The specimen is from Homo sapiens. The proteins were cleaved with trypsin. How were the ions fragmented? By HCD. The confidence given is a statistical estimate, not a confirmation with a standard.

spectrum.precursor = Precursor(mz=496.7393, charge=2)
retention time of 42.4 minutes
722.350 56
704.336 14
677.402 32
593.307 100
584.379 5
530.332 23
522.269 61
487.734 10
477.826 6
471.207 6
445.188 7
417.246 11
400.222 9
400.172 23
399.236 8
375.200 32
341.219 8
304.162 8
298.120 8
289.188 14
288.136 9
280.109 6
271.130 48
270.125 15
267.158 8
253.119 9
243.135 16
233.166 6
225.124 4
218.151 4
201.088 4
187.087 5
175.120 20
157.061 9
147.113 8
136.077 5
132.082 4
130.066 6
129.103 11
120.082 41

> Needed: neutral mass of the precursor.
The neutral mass is 991.464 Da, from (m/z − 1.00728) × 2.

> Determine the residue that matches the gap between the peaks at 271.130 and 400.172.
Between the peaks lies a gap of 129.042, matching glutamate (E), for which the residue mass is 129.043.

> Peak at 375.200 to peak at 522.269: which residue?
It works out to 147.069, which fits phenylalanine (F) (residue mass 147.068).

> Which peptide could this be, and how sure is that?
(ac)-DLEAFAER [firm, 99%]

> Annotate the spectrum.
- y_5, 593.307
- y_4, 522.269
- y_6, 722.350
- b_2, 271.130
- imm F, 120.082
- y_3, 375.200
- b_3, 400.172
- y_1, 175.120
- a_2, 243.135
- y_6-H2O, 704.336
- precursor-H2O(2+), 487.734
- b_2-H2O, 253.119
- y_2, 304.162
- b_4, 471.207
- internal-EA, 201.088

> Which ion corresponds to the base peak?
The ion y_5 gives the peak at m/z 593.307; it corresponds to the last 5 residues (AFAER), charge 1+.

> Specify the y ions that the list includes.
y1, y2, y3, y4, y5 and y6.

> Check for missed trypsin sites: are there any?
It has none.